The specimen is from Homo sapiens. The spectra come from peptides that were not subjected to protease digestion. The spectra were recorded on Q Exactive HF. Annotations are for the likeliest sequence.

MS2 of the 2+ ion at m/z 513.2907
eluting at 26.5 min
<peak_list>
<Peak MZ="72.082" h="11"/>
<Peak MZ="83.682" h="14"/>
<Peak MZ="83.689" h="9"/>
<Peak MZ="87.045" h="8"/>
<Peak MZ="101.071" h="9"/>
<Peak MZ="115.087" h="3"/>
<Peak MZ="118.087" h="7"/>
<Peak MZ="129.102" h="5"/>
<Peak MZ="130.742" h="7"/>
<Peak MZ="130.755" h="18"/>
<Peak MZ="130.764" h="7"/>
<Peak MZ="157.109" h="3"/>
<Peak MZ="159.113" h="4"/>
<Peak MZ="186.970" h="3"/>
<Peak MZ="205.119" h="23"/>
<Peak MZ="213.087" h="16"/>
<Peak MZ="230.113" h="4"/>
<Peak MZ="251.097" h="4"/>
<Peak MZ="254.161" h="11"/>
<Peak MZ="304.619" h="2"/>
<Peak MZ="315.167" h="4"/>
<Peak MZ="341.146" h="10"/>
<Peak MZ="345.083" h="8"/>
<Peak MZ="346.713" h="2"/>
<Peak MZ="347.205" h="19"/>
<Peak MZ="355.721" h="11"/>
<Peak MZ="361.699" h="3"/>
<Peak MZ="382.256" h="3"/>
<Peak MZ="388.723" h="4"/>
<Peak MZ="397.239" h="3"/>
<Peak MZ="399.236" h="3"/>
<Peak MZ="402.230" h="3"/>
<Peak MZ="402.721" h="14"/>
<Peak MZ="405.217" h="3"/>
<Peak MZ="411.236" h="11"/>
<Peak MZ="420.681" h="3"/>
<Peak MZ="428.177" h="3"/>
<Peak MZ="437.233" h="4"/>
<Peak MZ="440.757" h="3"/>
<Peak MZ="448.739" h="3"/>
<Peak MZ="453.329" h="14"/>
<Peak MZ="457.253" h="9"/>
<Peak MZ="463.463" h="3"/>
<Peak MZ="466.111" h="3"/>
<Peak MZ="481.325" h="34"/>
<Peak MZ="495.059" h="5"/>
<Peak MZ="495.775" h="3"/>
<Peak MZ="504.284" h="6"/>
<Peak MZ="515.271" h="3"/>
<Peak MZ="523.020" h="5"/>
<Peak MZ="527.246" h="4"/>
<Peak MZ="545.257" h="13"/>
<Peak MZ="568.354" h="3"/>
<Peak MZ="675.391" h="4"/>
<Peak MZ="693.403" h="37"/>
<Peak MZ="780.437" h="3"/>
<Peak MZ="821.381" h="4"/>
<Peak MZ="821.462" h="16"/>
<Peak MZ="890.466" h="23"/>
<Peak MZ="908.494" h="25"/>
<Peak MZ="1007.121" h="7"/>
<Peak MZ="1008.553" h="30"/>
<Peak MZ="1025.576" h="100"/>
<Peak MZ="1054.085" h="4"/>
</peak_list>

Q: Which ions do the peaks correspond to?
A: 118.09: y1, 205.12: y2, 545.26: y5, 254.16: b2, 382.26: b3, 481.33: b4, 693.40: b6, 347.21: b6(2+), 821.46: b7, 411.24: b7(2+), 908.49: b8, 315.17: y3-18, 527.25: y5-18, 675.39: b6-18, 402.23: b7-18(2+), 402.72: b7-17(2+), 453.33: a4, 504.28: prec-18(2+), 1025.58: prec, 341.15: internal-PDQ, 428.18: internal-PDQS, 72.08: Imm-V, 101.07: Imm-Q

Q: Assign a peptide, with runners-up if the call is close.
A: RPKVPDQSV, 99%

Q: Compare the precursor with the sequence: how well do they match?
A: Against the calculated m/z of 513.2905, the error is +0.3 ppm.

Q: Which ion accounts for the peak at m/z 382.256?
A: Assignment for m/z 382.256: b3, i.e. the first 3 residues (RPK), charge 1+.

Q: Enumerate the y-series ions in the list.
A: y1, y2 and y5.

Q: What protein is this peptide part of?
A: Arrestin domain-containing protein 4 (ARRDC4, Q8NCT1), residues 148 to 156.